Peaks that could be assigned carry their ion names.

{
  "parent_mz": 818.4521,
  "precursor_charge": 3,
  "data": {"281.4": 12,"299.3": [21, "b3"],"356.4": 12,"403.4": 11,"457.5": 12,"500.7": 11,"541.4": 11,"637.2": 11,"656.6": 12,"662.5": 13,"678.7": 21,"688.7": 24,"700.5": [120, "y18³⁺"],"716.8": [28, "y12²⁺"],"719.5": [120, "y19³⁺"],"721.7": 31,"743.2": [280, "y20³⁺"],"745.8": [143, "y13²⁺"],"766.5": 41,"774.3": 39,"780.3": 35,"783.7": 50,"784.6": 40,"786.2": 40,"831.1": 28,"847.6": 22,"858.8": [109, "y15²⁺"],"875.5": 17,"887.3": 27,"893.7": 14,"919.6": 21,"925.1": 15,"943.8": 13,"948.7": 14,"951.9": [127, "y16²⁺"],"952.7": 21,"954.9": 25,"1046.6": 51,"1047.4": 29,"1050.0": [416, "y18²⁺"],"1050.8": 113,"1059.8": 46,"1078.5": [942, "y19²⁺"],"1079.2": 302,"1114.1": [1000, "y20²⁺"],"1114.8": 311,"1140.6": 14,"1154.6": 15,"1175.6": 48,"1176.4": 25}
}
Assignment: NLAGPVE(cam)IIGNIM(ox)EISNLLNKK
Probability correct: 0.35
Other candidates: none of these (0.65)

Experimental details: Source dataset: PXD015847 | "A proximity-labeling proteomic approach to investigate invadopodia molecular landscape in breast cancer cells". Sample: Homo sapiens. BioID proximity biotinylation was used to map the in-cell neighbours of the invadopodia protein Tks5 in MDA-MB-231 breast cancer cells seeded on gelatin. Biotinylated proteins captured from cells expressing full-length Tks5-BirA*, PX-domain-deleted Tks5-BirA* (short form, not localized to invadopodia) or BirA* alone were compared by label-free quantification, with biological duplicates each injected three times. Conditions of this sample: strain: MDA-MB-231; material: cells; extract: avidin pulldown of biotinylated proteins. Proteins were proteolysed with trypsin. Spectra were acquired on LTQ Orbitrap Velos. The fragment scans are low resolution (about ±0.5 m/z).